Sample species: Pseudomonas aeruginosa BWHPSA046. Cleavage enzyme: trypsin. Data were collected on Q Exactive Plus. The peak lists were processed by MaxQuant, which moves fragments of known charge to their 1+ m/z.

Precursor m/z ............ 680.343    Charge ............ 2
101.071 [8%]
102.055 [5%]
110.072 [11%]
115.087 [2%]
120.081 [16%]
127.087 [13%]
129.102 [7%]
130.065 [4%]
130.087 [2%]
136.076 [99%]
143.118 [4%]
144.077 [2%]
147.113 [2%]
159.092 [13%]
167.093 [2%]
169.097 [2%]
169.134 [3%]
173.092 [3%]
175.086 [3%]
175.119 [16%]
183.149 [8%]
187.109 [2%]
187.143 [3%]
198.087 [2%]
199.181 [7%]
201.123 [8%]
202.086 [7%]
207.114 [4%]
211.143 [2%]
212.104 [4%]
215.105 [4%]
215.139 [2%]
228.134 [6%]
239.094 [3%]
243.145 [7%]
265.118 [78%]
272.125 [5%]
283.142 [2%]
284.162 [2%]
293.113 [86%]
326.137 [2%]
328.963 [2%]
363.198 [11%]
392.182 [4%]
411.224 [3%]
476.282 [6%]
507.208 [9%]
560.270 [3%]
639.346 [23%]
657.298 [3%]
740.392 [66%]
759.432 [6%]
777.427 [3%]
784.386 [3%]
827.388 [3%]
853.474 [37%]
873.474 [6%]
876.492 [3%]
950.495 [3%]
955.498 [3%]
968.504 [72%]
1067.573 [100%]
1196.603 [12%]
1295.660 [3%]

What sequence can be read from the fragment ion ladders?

Since the precursor at m/z 680.343 has charge 2+, its neutral mass is 1358.671 Da.

y-ion series, C-terminus onward, starting at 19.018 (water plus a proton):
y1 175.119: +156.101 = R
y3 363.198: +188.079 = a gap consistent with G + M, or S + T
y4 476.282: +113.084 = L/I
y5 639.346: +163.064 = Y
y6 740.392: +101.046 = T
y7 853.474: +113.082 = L/I
y8 968.504: +115.030 = D
y9 1067.573: +99.069 = V
y10 1196.603: +129.030 = E
Delta mass, final y ion to intact peptide (MH+): 163.08 = Y

b ladder (N-terminus first), start = proton (1.007):
b2 293.113: +292.106 = a gap consistent with E + Y
b3 392.182: +99.069 = V
b4 507.208: +115.026 = D

Combined: YEVDLTYL(188.079 Da)R. These steps give only the mass of each gap. L stands for leucine or isoleucine, which have the same mass.

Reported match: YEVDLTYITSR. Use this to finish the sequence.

Gap 188.079 -> TS (188.080)
Total: 1358.672 Da calculated, 1358.671 Da from the precursor.

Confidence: 0.99
Fragment annotation: 175.119 [y1]; 363.198 [y3]; 476.282 [y4]; 639.346 [y5]; 740.392 [y6]; 853.474 [y7]; 968.504 [y8]; 1067.573 [y9]; 1196.603 [y10]; 293.113 [b2]; 392.182 [b3]; 507.208 [b4]; 950.495 [y8-H2O]; 265.118 [a2]; 187.143 [internal LT-CO]; 215.139 [internal LT]; 102.055 [Imm-E]; 136.076 [Imm-Y]